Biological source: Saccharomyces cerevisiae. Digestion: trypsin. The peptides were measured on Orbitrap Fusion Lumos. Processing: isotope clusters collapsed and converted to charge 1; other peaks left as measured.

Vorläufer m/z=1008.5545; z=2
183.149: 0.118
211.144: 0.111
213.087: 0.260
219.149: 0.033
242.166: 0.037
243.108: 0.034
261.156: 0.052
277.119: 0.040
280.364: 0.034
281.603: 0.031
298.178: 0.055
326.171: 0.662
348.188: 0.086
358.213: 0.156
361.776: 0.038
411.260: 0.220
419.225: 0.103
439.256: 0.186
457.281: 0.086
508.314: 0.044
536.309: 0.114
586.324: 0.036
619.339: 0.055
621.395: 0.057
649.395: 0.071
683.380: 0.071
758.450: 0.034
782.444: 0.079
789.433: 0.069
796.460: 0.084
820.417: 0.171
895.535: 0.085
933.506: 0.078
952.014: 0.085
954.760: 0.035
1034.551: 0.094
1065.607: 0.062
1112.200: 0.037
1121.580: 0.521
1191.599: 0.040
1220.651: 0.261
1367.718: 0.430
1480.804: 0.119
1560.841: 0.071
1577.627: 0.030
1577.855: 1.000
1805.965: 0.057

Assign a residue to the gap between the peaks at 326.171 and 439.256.
They sit 113.085 apart, and that matches leucine or isoleucine (L/I) (residue mass 113.084).

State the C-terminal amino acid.
K (lysine).

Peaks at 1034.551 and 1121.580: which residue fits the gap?
They sit 87.029 apart, and that matches serine (S) (residue mass 87.032).

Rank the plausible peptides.
IPDLPIFVSTLSNSLASNK
Estimated confidence: 0.99

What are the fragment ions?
{"183.149": "a2", "211.144": "b2", "213.087": "PD internal", "261.156": "y2", "298.178": "a3", "326.171": "b3", "348.188": "y3", "358.213": "PIF internal", "411.260": "a4", "419.225": "y4", "439.256": "b4", "457.281": "PIFV internal", "508.314": "a5", "536.309": "b5", "619.339": "y6", "621.395": "a6", "649.395": "b6", "683.380": "PDLPIF internal", "789.433": "y15^2+", "796.460": "b7", "820.417": "y8", "895.535": "b8", "933.506": "y9", "952.014": "y18^2+", "1034.551": "y10", "1065.607": "b10-18", "1121.580": "y11", "1220.651": "y12", "1367.718": "y13", "1480.804": "y14", "1560.841": "y15-17", "1577.855": "y15", "1805.965": "y17"}

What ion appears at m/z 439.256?
The ion b4 accounts for m/z 439.256: the first 4 residues (IPDL), charge 1+.